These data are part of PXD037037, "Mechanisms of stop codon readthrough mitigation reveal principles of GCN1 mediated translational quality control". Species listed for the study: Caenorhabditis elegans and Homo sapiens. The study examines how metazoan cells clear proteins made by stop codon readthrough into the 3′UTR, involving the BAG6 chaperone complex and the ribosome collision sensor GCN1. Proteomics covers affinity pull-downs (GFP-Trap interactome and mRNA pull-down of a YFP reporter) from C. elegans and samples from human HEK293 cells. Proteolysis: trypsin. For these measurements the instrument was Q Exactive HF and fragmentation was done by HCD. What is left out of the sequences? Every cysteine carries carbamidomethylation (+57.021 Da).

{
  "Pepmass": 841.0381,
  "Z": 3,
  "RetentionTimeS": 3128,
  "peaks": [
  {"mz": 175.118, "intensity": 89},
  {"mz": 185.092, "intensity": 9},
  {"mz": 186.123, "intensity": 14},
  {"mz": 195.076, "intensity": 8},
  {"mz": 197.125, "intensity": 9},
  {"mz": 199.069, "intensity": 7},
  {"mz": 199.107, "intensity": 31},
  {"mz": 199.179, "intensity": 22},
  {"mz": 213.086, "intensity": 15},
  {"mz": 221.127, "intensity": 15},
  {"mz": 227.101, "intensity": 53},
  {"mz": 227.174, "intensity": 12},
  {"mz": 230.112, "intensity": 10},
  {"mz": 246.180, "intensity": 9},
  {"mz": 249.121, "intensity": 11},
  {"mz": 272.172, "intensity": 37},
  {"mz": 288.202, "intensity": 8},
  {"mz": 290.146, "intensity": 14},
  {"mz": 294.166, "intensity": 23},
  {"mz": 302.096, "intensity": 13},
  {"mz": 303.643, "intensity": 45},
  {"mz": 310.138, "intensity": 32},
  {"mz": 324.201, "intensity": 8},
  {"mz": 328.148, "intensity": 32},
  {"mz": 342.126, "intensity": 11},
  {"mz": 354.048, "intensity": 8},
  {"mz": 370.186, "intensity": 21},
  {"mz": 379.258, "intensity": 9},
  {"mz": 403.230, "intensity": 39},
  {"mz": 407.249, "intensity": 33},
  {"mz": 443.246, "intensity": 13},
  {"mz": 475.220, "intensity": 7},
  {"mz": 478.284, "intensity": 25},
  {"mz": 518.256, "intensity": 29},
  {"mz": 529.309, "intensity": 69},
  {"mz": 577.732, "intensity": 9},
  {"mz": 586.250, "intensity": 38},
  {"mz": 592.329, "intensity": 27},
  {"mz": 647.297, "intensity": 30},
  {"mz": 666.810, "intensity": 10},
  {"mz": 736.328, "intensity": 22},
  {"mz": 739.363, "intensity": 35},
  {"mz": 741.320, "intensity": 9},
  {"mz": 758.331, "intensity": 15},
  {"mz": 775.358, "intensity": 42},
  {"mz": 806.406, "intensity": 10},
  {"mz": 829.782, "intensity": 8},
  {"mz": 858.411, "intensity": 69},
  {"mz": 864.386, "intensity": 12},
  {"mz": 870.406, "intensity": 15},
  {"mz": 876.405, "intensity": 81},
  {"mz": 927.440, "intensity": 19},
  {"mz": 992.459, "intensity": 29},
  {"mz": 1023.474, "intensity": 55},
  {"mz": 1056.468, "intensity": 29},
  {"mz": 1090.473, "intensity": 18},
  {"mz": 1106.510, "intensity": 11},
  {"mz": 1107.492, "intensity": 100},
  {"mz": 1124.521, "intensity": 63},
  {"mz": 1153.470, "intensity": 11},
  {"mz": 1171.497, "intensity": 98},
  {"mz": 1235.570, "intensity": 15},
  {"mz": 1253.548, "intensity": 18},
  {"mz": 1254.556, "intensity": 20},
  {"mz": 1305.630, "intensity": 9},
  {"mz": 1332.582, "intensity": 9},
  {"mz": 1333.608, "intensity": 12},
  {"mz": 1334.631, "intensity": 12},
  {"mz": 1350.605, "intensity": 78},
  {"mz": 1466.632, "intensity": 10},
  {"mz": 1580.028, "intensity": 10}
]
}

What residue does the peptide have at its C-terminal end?
That is arginine (R).

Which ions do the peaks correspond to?
1107.492 (y9-NH3), 1171.497 (b10), 175.118 (y1), 876.405 (y7), 1350.605 (y11), 1124.521 (y9), 1023.474 (y8), 227.101 (int. PE), 775.358 (y6), 403.230 (y3), 586.250 (b10++), 739.363 (b6), 407.249 (b3), 310.138 (int. PET-H2O), 328.148 (int. PET), 199.107 (int. PE-CO), 647.297 (y5), 1056.468 (b9), 518.256 (y4), 592.329 (b5), 478.284 (b4), 294.166 (b2), 370.186 (b6++), 1254.556 (y10 M+1), 1253.548 (y10), 758.331 (y6-NH3), 870.406 (b7), 221.127 (int. TF-CO), 213.086 (int. DP), 290.146 (y2), 302.096 (int. GED), 1106.510 (y9-H2O), 342.126 (int. EDP), 249.121 (int. TF), 1153.470 (b10-H2O), 666.810 (y11-H2O++), 230.112 (int. TQ), 806.406 (b7-CH4SO), 379.258 (a3), 185.092 (int. DP-CO), 577.732 (b10-NH3++), 475.220 (int. PETF)

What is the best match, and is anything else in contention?
RHLANM(+15.99)MGEDPETFTQEDIDR
Confidence: 99%
Other contenders: n/a

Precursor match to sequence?
The error is -3.4 ppm relative to the theoretical m/z of 841.0409.

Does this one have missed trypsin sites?
n = 1; after R1.